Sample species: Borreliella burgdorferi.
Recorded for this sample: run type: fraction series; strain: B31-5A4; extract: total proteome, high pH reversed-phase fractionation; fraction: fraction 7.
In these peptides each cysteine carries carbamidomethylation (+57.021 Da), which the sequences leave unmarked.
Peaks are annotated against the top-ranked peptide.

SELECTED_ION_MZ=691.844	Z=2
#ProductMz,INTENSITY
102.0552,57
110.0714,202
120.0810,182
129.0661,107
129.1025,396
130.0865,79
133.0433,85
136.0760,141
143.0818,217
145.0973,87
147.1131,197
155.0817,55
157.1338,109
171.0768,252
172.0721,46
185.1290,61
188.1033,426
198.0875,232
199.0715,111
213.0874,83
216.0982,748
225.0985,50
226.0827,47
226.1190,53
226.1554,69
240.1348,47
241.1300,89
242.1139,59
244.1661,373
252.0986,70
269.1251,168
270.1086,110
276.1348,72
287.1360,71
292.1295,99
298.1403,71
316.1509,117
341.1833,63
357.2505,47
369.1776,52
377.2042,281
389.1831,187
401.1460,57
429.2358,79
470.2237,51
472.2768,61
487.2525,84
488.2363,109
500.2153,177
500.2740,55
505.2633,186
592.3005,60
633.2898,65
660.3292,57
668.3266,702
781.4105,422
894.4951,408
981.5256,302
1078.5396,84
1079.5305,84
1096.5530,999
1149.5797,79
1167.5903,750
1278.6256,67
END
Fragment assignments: imm E 102.0552, y1-H2O+ 129.1025, y1-NH3+ 130.0865, imm Y 136.0760, y1+ 147.1131, a2+ 188.1033, b2-H2O+ 198.0875, b2-NH3+ 199.0715, b2+ 216.0982, b3-H2O+ 269.1251, b3-NH3+ 270.1086, b3+ 287.1360, YQ internal 292.1295, N[+0.9840]SL-H2O internal 298.1403, N[+0.9840]SL internal 316.1509, y3+ 377.2042, N[+0.9840]SLI internal 429.2358, y4-H2O+ 487.2525, y4-NH3+ 488.2363, y4+ 505.2633, y5+ 668.3266, y6+ 781.4105, y7+ 894.4951, y8+ 981.5256, y9-H2O+ 1078.5396, y9-NH3+ 1079.5305, y9+ 1096.5530, y10-H2O+ 1149.5797, y10+ 1167.5903
Ranking:
1. NTAN[+0.9840]SLIYQTEK: 0.99
Chemical formula: C59H95N15O23
Intensity explained: 69%
Neutral mass: 1381.673 Da
Order not fixed by the main ion series: N1-T2, T10-E11